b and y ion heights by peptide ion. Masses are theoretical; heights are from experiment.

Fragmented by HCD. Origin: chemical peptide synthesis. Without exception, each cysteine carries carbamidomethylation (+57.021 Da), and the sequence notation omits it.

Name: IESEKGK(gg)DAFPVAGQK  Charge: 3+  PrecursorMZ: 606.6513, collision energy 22
productMz:243.134 height:35 ion:b2
productMz:300.179 height:12 ion:y6++
productMz:330.166 height:2 ion:b3
productMz:332.193 height:1 ion:y3
productMz:373.713 height:3 ion:y7++
productMz:403.230 height:2 ion:y4
productMz:443.735 height:3 ion:b7++
productMz:501.249 height:4 ion:b8++
productMz:502.298 height:2 ion:y5
productMz:536.767 height:5 ion:b9++
productMz:587.304 height:2 ion:b5
productMz:599.351 height:49 ion:y6
productMz:610.301 height:33 ion:b10++
productMz:616.325 height:2 ion:y11++
productMz:644.325 height:1 ion:b6
productMz:658.828 height:1 ion:b11++
productMz:680.373 height:3 ion:y12++
productMz:708.362 height:1 ion:b12++
productMz:743.880 height:1 ion:b13++
productMz:744.894 height:3 ion:y13++
productMz:746.420 height:7 ion:y7
productMz:788.410 height:100 ion:y14++
productMz:817.457 height:3 ion:y8
productMz:852.931 height:28 ion:y15++
productMz:932.484 height:3 ion:y9
productMz:1072.527 height:1 ion:b9
productMz:1219.595 height:3 ion:b10

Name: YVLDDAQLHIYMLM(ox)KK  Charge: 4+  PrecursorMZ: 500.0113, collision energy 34
productMz:147.113 height:34 ion:y1
productMz:263.139 height:44 ion:b2
productMz:275.208 height:25 ion:y2
productMz:422.243 height:19 ion:y3
productMz:535.327 height:16 ion:y4
productMz:540.291 height:25 ion:y8++
productMz:596.833 height:19 ion:y9++
productMz:660.862 height:9 ion:y10++
productMz:666.368 height:19 ion:y5
productMz:696.381 height:38 ion:y11++
productMz:753.894 height:56 ion:y12++
productMz:811.407 height:100 ion:y13++
productMz:829.431 height:34 ion:y6
productMz:867.950 height:12 ion:y14++
productMz:942.515 height:22 ion:y7
productMz:1079.574 height:25 ion:y8
productMz:1192.658 height:9 ion:y9

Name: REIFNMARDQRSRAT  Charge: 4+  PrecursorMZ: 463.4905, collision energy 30
productMz:120.066 height:1 ion:y1
productMz:359.701 height:100 ion:y6++
productMz:399.235 height:4 ion:b3
productMz:434.236 height:2 ion:y4
productMz:509.766 height:2 ion:b8++
productMz:546.303 height:3 ion:b4
productMz:567.280 height:93 ion:b9++
productMz:660.346 height:2 ion:b5

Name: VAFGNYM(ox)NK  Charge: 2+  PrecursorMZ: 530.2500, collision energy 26
productMz:147.113 height:3 ion:y1
productMz:171.113 height:58 ion:b2
productMz:261.156 height:7 ion:y2
productMz:318.181 height:5 ion:b3
productMz:343.152 height:1 ion:y5++
productMz:375.203 height:2 ion:b4
productMz:408.191 height:9 ion:y3
productMz:445.197 height:90 ion:y7++
productMz:480.716 height:10 ion:y8++
productMz:489.246 height:1 ion:b5
productMz:571.254 height:13 ion:y4
productMz:685.297 height:20 ion:y5
productMz:742.319 height:76 ion:y6
productMz:889.387 height:100 ion:y7
productMz:960.424 height:32 ion:y8

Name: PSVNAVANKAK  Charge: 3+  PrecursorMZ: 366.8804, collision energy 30
productMz:147.113 height:8 ion:y1
productMz:185.092 height:30 ion:b2
productMz:218.150 height:11 ion:y2
productMz:284.160 height:15 ion:b3
productMz:346.245 height:8 ion:y3
productMz:398.203 height:60 ion:b4
productMz:441.246 height:21 ion:b9++
productMz:460.288 height:11 ion:y4
productMz:469.241 height:100 ion:b5
productMz:531.325 height:37 ion:y5
productMz:568.309 height:4 ion:b6
productMz:630.393 height:6 ion:y6
productMz:701.430 height:18 ion:y7
productMz:815.473 height:3 ion:y8

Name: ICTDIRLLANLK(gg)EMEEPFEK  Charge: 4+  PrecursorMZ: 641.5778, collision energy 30
productMz:147.113 height:18 ion:y1
productMz:274.122 height:57 ion:b2
productMz:276.155 height:10 ion:y2
productMz:375.170 height:4 ion:b3
productMz:380.195 height:4 ion:b6++
productMz:423.224 height:5 ion:y3
productMz:436.737 height:7 ion:b7++
productMz:455.205 height:5 ion:y7++
productMz:490.197 height:21 ion:b4
productMz:520.277 height:71 ion:y4
productMz:528.797 height:7 ion:b9++
productMz:585.819 height:38 ion:b10++
productMz:640.795 height:36 ion:y9++
productMz:642.361 height:79 ion:b11++
productMz:649.319 height:27 ion:y5
productMz:692.038 height:46 ion:y16+++
productMz:697.337 height:20 ion:y10++
productMz:730.381 height:6 ion:y17+++
productMz:754.359 height:7 ion:y11++
productMz:759.382 height:9 ion:b6
productMz:764.063 height:49 ion:y18+++
productMz:778.362 height:40 ion:y6
productMz:817.407 height:68 ion:y19+++
productMz:872.466 height:17 ion:b7
productMz:909.402 height:64 ion:y7
productMz:1038.445 height:100 ion:y8
productMz:1056.587 height:8 ion:b9
productMz:1170.630 height:23 ion:b10
productMz:1280.583 height:15 ion:y9